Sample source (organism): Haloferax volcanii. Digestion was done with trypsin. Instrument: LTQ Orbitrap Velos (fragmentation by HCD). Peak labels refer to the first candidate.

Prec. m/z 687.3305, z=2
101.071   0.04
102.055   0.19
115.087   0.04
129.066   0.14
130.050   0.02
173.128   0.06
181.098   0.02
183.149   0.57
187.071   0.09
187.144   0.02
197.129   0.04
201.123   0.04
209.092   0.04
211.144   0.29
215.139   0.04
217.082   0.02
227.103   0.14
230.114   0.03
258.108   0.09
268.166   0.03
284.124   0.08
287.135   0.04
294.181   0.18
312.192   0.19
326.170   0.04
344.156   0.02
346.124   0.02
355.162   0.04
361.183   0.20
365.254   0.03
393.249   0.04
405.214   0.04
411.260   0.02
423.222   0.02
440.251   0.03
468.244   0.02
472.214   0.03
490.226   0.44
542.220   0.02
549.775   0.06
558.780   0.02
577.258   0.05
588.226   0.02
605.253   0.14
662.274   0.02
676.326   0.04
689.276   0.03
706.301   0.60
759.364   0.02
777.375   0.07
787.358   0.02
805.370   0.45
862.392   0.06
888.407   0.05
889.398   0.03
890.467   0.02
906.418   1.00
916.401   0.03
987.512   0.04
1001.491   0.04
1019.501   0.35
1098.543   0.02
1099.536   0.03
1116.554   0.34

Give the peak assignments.
y3	361.183
y4	490.226
y5	605.253
y6	706.301
y7	805.370
y8	906.418
y9	1019.501
y10	1116.554
y10^2	558.780
b2	129.066
b3	258.108
b4	355.162
b5	468.244
y1-H2O	130.050
y2-NH3	287.135
y3-NH3	344.156
y4-H2O	472.214
y5-NH3	588.226
y6-NH3	689.276
y7-H2O	787.358
y8-H2O	888.407
y8-NH3	889.398
y9-H2O	1001.491
y10-H2O	1098.543
y10-NH3	1099.536
y10-H2O^2	549.775
a2	101.071
a3	230.114
a5	440.251
int. TV-CO	173.128
int. PL-CO	183.149
int. GE	187.071
int. LT-CO	187.144
int. LT-H2O	197.129
int. TV	201.123
int. EP-H2O	209.092
int. PL	211.144
int. LT	215.139
int. TD	217.082
int. EP	227.103
int. GEP	284.124
int. PLT-H2O	294.181
int. PLT	312.192
int. TDE	346.124
int. PLTV	411.260
imm(E)	102.055

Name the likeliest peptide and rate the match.
- AGEPLTVTDEGRE - 99%

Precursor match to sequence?
Calculated m/z 687.3308 implies an error of -0.4 ppm.

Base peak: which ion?
That's y8 at m/z 906.418, in other words the last 8 residues (TVTDEGRE), charge 1+.